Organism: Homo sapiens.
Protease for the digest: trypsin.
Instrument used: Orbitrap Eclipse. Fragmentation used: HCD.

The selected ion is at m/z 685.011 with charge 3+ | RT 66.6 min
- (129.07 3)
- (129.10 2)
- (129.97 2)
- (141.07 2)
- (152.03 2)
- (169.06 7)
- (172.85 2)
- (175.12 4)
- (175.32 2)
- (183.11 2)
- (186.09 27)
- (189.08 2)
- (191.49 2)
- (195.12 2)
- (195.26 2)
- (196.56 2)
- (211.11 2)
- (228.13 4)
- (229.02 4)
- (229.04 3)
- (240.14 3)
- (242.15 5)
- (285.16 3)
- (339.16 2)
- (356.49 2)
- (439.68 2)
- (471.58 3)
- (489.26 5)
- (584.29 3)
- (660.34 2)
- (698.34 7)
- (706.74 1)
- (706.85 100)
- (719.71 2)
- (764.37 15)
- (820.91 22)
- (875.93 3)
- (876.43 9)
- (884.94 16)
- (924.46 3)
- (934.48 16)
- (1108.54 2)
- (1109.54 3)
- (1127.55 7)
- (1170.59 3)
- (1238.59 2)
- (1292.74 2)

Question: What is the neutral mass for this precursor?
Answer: 2052.011 Da; that is (m/z − 1.00728) times 3.

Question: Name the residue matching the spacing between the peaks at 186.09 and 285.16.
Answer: The interval measures 99.07 and matches valine (V), residue mass 99.07.

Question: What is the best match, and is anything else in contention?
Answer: GQVQLDPQALQDRDWQR
Certainty: 99%

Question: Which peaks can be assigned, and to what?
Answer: [(175.12, "y1"), (489.26, "y3"), (706.85, "y11++"), (764.37, "y12++"), (820.91, "y13++"), (884.94, "y14++"), (934.48, "y15++"), (186.09, "b2"), (285.16, "b3"), (875.93, "b15++"), (698.34, "y11-NH3++"), (876.43, "y14-NH3++"), (169.06, "b2-NH3"), (228.13, "int QV"), (242.15, "int QL")]